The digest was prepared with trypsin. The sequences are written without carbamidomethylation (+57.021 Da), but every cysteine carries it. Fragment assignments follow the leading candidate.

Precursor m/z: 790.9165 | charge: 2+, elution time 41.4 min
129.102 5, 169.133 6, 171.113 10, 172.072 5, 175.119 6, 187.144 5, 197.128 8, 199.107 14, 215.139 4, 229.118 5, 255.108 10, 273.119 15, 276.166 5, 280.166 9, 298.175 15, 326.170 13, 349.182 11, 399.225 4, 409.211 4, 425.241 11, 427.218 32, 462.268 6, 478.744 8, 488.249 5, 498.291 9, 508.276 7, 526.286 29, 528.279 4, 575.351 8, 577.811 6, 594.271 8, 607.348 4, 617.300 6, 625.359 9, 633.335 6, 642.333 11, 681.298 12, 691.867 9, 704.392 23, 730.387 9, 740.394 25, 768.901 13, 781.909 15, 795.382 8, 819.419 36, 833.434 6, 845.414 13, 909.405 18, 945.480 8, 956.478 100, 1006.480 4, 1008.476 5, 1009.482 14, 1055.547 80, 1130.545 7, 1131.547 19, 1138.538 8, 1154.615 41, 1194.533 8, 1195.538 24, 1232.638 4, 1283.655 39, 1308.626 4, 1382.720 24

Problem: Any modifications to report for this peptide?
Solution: No reportable modification.

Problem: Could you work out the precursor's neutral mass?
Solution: 1579.818 Da. Working: subtract the proton mass 1.00728 from the m/z, then multiply by 2.

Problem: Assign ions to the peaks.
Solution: y8 = 956.48, y9 = 1055.55, y10 = 1154.62, y11 = 1283.66, y7 = 819.42, b4 = 427.22, b5 = 526.29, y13^2 = 740.39, y12 = 1382.72, y6 = 704.39, b3 = 298.18, p-18^2 = 781.91, b2 = 199.11, PVE internal = 326.17, y11^2 = 642.33, y3 = 349.18, PVEV internal = 425.24, a2 = 171.11, y12^2 = 691.87, a5 = 498.29, b6 = 625.36, b3-18 = 280.17, y5 = 575.35, PV internal = 197.13, y8^2 = 478.74, b5-18 = 508.28, y1 = 175.12, y10^2 = 577.81, PV-28 internal = 169.13, y4 = 462.27, VE internal = 229.12, a4 = 399.23, b4-18 = 409.21, y9^2 = 528.28, b9 = 1006.48, b6-18 = 607.35

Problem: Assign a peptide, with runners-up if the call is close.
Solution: TPVEVVHDELISSR
Certainty: firm
Probably co-isolated: GNTLGEVDLSGNM(+15.99)TR (2+, m/z 790.37): b2 = 172.07, b3 = 273.12, y2 = 276.17, y6 = 681.30, y8 = 909.41, y9 = 1008.48, y11 = 1194.53